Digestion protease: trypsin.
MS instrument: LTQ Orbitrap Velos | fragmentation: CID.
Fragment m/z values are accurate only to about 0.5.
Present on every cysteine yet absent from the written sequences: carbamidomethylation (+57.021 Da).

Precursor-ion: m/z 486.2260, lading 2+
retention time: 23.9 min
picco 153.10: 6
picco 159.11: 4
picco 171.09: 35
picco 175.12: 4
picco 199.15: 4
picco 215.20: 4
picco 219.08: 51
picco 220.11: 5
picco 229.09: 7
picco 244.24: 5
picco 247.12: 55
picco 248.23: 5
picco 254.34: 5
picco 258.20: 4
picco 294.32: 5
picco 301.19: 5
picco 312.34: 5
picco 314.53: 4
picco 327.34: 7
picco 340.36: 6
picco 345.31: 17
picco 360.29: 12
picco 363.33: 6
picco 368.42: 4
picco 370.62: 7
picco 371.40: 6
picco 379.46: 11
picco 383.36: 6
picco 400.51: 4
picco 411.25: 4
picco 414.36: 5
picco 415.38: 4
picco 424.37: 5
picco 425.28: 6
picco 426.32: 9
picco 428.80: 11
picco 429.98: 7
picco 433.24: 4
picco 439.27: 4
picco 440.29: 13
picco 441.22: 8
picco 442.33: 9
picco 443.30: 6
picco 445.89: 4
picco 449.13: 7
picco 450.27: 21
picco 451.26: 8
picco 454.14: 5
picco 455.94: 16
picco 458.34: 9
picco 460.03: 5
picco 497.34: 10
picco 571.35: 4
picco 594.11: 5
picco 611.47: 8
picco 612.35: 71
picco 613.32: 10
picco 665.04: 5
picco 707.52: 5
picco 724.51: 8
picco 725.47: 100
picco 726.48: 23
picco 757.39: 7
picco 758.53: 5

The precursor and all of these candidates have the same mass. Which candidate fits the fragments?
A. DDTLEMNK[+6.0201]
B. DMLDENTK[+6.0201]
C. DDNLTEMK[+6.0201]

Answer: B
b and y ions matched in the spectrum: 3 for A, 10 for B and 6 for C.

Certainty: confident, 99%
Annotated peaks: 153.10 y1 | 219.08 a2 | 229.09 b2-H2O | 247.12 b2 | 254.34 y2 | 360.29 b3 | 368.42 y3 | 428.80 y7 2+ | 497.34 y4 | 612.35 y5 | 613.32 y5 isotope | 707.52 y6-H2O | 725.47 y6 | 726.48 y6 isotope